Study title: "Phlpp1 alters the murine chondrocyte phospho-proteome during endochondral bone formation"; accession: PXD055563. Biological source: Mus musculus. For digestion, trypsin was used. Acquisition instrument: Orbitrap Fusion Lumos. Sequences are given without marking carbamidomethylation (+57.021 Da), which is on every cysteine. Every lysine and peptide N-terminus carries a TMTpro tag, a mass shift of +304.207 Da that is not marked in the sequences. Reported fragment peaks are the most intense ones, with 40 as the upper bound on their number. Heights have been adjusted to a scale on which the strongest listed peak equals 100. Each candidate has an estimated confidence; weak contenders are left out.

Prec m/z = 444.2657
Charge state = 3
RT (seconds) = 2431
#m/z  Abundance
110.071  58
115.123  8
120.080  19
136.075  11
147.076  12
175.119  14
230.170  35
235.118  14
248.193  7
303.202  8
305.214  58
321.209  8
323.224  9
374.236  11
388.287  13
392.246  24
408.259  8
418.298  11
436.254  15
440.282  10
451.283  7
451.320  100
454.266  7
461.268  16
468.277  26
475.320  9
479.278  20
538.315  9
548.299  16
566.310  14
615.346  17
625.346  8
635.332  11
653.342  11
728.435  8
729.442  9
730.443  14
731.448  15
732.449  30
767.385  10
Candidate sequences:
* SSSSNLK | 99%
Formula: C44[13C]14H101N11[15N]4O19
Mass error: +0.3 ppm
Bond coverage: 6 of 6
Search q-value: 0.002
Precursor neutral mass: 1329.775 Da
Residues whose order the peaks leave open: none
Peaks accounted for: 451.32 (y1), 305.21 (intact tag), 392.25 (b1), 479.28 (b2), 461.27 (b2-H2O), 548.30 (b3-H2O), 566.31 (b3), 635.33 (b4-H2O), 653.34 (b4), 374.24 (y4-H2O++), 767.39 (b5), 538.32 (a3), 625.35 (a4), 451.28 (a2)